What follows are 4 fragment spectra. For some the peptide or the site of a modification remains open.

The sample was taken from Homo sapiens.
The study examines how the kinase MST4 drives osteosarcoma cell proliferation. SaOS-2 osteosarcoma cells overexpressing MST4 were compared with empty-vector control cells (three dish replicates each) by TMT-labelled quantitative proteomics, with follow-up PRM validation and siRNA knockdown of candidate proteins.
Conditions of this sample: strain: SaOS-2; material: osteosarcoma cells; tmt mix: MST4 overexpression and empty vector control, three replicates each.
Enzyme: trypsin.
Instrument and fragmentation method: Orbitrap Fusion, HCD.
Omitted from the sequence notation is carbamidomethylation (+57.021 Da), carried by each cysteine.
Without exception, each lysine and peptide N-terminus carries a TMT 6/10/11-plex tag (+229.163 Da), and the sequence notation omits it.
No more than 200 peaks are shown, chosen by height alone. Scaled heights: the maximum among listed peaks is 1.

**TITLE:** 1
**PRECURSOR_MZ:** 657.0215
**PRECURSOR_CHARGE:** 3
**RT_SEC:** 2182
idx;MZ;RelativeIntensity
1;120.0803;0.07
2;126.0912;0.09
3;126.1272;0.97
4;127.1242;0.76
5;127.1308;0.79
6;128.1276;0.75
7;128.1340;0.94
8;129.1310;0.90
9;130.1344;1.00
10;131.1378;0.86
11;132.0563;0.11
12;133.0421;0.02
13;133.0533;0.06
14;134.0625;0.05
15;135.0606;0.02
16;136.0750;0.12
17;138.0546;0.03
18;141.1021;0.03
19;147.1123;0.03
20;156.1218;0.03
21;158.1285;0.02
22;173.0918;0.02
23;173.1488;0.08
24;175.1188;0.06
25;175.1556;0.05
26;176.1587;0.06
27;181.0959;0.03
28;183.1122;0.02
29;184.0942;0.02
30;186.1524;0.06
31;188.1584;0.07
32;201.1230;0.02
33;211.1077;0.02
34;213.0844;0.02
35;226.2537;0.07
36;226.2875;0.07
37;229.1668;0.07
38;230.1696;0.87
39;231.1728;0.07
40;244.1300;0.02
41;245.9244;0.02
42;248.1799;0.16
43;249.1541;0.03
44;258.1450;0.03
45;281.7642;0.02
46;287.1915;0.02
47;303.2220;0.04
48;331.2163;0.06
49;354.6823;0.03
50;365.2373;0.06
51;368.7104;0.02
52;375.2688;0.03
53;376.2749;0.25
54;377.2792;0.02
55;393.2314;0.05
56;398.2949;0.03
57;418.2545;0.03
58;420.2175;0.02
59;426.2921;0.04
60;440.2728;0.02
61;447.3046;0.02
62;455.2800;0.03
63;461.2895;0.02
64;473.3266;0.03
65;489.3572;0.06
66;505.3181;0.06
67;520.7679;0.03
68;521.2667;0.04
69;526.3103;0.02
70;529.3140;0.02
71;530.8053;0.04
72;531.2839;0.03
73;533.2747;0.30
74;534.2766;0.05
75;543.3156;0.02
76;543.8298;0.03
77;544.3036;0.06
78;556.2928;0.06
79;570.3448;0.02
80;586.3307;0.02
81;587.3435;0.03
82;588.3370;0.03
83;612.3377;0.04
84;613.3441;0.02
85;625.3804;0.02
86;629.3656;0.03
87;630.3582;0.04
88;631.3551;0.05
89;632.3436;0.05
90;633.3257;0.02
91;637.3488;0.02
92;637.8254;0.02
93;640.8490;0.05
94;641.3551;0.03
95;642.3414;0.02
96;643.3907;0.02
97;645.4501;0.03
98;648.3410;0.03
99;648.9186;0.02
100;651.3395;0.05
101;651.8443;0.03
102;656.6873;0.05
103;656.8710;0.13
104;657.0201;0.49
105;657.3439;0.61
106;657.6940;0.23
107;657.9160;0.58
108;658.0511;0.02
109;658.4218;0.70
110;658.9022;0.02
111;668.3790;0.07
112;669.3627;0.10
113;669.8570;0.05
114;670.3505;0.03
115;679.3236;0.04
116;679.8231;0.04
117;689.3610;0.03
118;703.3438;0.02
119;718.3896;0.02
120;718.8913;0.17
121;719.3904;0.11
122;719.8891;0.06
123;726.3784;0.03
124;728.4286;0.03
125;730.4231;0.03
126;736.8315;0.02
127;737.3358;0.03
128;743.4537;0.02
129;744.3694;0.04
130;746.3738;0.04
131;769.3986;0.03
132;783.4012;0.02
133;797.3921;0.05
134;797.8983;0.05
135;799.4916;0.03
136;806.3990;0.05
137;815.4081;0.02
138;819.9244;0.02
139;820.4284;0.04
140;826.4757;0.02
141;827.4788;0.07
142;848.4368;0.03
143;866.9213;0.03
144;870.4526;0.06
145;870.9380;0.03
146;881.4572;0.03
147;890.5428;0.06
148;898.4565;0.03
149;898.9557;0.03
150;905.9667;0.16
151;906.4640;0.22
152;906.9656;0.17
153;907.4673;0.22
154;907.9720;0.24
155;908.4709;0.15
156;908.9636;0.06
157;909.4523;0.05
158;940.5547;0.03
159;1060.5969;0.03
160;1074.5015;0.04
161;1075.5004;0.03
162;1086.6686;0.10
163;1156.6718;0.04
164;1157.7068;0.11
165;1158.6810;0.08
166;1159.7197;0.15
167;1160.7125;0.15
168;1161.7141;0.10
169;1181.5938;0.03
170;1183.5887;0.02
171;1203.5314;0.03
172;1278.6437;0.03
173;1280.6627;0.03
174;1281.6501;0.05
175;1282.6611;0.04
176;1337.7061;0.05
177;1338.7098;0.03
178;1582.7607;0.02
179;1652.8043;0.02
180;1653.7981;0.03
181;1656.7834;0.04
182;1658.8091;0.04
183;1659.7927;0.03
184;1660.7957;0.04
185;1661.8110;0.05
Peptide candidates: no reliable match

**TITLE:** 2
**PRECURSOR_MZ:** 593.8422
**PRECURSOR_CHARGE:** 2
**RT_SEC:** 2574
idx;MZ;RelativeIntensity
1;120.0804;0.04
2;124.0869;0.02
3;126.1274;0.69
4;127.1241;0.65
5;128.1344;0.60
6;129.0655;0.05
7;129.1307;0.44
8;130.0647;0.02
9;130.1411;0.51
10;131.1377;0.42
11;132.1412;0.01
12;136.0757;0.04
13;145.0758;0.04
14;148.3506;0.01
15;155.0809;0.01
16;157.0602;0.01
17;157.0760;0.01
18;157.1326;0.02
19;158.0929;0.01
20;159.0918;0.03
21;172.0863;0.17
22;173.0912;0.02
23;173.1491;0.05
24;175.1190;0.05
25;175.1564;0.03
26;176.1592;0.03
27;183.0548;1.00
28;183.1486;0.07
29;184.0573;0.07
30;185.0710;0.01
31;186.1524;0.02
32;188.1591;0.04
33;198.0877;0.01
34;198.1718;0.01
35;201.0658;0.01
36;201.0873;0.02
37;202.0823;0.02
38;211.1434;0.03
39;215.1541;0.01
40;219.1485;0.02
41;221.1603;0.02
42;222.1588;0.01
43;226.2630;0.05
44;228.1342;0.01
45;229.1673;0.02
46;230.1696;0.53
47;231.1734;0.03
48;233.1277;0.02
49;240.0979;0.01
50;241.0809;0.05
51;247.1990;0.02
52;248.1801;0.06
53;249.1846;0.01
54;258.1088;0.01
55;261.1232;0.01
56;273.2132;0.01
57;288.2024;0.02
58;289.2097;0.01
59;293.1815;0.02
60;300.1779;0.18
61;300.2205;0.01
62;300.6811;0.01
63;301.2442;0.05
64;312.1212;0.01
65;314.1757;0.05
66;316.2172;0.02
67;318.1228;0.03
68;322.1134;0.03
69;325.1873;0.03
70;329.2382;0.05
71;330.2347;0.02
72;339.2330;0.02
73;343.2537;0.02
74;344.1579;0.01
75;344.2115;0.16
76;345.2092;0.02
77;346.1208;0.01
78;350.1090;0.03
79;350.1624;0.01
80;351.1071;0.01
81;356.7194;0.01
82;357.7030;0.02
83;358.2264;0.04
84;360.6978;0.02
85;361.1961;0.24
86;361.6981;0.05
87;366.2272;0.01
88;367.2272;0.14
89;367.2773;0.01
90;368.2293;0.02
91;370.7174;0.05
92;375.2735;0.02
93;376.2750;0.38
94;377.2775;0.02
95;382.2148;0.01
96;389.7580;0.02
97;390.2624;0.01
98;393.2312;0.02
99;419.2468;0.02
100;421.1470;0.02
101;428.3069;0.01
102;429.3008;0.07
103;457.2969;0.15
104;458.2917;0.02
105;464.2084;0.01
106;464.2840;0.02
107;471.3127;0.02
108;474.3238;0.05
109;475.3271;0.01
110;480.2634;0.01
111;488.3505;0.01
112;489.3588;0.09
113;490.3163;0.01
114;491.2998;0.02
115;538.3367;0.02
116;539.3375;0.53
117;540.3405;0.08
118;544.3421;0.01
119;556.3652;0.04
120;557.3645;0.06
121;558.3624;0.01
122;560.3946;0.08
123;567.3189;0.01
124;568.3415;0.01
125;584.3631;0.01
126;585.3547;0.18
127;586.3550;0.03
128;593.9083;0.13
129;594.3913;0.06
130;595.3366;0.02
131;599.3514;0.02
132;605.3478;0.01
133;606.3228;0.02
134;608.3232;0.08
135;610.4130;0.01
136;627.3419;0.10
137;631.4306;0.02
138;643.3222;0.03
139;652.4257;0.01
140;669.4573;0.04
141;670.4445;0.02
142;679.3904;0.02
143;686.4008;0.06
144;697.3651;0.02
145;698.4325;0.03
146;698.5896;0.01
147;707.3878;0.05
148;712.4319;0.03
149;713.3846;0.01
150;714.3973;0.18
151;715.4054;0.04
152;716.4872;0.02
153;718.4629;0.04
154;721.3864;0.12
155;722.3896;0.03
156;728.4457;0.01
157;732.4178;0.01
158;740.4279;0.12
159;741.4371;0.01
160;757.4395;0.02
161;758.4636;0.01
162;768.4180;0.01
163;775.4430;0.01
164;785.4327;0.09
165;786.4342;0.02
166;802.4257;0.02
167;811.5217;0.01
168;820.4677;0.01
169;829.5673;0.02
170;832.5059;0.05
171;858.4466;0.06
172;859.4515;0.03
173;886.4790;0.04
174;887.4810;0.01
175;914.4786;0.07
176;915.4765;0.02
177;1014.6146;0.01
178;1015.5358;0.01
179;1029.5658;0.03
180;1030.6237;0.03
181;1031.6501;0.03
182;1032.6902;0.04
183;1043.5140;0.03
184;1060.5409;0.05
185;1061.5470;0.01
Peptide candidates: not identified

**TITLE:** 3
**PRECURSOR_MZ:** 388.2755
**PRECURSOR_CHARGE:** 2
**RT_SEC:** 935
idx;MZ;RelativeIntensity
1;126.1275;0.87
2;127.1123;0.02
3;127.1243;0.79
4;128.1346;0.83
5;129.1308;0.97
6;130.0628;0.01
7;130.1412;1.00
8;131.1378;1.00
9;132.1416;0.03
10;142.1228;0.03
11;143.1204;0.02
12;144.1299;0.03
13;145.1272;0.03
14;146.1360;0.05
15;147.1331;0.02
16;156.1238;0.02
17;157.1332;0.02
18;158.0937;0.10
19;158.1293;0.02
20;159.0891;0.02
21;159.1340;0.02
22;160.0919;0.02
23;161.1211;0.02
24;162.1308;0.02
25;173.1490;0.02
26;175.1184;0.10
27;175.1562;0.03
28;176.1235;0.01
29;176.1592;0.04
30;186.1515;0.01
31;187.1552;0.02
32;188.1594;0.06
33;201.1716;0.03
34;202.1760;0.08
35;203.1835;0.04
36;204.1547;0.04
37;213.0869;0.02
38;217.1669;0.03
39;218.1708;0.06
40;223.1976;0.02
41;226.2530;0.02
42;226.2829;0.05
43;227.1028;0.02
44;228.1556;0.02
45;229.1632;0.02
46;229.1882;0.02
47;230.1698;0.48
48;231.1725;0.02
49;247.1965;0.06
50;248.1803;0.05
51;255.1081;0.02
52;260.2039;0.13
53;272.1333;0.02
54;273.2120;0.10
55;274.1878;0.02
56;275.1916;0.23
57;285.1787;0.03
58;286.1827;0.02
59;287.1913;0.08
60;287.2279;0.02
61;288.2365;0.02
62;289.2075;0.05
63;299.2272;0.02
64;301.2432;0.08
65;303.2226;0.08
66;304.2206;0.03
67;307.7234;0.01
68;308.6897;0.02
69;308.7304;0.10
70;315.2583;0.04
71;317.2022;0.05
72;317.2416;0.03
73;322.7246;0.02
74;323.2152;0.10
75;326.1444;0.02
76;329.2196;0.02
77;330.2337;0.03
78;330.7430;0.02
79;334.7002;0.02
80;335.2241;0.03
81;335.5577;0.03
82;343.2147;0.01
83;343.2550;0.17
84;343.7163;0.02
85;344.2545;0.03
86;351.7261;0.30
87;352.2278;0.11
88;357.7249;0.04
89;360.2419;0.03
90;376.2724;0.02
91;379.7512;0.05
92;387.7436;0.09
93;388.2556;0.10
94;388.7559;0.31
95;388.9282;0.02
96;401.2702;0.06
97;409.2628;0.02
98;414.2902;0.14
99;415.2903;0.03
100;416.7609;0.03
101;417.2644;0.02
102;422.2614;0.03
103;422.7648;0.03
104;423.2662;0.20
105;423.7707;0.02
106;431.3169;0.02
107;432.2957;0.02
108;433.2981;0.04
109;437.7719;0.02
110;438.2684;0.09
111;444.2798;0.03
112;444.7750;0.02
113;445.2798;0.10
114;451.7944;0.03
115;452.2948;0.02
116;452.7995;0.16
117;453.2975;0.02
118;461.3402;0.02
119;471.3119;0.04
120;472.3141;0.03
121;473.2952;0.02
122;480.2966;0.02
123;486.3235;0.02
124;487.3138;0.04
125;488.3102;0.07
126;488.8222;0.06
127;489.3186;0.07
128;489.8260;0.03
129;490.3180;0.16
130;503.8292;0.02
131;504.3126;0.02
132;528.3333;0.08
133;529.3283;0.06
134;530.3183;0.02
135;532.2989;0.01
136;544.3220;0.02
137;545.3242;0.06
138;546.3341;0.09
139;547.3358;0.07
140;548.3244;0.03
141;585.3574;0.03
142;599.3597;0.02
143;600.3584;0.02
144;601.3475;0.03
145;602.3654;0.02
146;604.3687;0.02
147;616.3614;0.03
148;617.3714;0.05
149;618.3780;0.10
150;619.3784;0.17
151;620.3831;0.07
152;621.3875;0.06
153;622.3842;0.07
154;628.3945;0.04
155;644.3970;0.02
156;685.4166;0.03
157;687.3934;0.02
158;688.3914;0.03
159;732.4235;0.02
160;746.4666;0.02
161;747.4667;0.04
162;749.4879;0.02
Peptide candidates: unassigned

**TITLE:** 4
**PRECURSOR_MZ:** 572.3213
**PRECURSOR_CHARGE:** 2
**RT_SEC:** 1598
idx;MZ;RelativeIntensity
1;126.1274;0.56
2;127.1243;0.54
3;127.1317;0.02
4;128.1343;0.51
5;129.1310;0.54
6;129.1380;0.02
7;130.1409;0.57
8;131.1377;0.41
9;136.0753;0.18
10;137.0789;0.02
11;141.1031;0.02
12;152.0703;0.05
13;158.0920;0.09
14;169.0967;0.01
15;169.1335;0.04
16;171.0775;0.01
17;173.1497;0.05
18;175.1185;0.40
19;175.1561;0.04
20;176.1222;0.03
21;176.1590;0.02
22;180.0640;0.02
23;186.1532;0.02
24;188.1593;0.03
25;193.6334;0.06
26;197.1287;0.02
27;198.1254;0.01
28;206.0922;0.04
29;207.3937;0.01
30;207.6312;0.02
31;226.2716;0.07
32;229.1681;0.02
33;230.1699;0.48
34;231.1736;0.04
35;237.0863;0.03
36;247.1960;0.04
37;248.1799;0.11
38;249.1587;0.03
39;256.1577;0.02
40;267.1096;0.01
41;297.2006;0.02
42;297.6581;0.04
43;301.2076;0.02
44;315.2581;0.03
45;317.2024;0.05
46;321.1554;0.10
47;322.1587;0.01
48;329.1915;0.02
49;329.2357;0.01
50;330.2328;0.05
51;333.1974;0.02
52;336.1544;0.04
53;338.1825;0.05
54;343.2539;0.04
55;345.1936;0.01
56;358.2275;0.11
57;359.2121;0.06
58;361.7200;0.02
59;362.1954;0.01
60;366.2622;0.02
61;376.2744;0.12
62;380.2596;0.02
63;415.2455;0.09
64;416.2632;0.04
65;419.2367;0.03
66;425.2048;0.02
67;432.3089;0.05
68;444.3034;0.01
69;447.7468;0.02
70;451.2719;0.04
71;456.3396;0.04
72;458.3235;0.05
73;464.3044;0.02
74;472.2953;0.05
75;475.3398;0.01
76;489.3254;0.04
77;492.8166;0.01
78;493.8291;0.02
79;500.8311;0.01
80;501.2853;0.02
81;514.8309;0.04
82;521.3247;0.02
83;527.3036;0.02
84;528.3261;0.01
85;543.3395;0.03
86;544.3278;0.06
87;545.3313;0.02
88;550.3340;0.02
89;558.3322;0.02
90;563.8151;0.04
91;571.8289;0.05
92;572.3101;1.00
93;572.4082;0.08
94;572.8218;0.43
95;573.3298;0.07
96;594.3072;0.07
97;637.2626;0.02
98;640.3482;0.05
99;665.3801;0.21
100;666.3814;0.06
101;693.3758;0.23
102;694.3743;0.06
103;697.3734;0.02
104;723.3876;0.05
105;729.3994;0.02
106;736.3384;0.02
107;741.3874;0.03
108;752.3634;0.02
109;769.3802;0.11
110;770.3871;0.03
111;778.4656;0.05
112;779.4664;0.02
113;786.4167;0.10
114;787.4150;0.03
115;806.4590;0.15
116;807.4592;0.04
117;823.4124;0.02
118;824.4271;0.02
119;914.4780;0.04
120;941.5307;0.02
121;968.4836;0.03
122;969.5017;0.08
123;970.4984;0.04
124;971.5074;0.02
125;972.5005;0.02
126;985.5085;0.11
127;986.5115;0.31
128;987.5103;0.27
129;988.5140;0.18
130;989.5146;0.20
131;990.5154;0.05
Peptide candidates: no reliable match